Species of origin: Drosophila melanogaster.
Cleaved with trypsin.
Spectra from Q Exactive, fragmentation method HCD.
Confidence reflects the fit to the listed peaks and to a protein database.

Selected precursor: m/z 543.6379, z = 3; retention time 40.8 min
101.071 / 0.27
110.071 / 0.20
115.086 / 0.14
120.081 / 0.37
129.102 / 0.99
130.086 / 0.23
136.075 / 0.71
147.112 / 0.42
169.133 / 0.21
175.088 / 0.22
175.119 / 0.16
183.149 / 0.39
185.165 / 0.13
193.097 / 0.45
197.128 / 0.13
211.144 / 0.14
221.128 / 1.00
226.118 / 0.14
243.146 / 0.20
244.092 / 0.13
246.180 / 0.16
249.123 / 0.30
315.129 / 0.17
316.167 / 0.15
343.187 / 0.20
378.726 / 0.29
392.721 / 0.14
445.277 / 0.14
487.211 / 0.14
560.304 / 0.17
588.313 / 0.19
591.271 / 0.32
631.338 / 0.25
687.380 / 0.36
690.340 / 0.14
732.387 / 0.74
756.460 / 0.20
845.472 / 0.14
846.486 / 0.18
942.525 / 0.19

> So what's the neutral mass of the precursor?
Using (m/z − 1.00728) × 3, the mass is 1627.892 Da.

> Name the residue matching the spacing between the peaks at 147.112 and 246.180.
Peak-to-peak difference 99.068; matches valine (V), residue mass 99.068.

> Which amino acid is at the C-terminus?
Lysine, symbol K.

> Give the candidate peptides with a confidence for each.
TFNKPVPITADQAVK (99%)

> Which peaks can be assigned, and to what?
{"imm Q": 101.071, "imm F": 120.081, "y1-H2O": 129.102, "y1-NH3": 130.086, "y1": 147.112, "internal PV-CO": 169.133, "internal PI-CO": 183.149, "internal PV": 197.128, "internal PI": 211.144, "a2": 221.128, "internal NK": 243.146, "internal DQ": 244.092, "y2": 246.180, "b2": 249.123, "internal ADQ": 315.129, "b7²⁺": 392.721, "y4": 445.277, "y5": 560.304, "b5": 588.313, "y6": 631.338, "b6": 687.380, "y7": 732.387, "y8": 845.472, "y9": 942.525}

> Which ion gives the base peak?
The peak at m/z 221.128 is the ion a2, which here means the first 2 residues (TF), charge 1+, minus CO.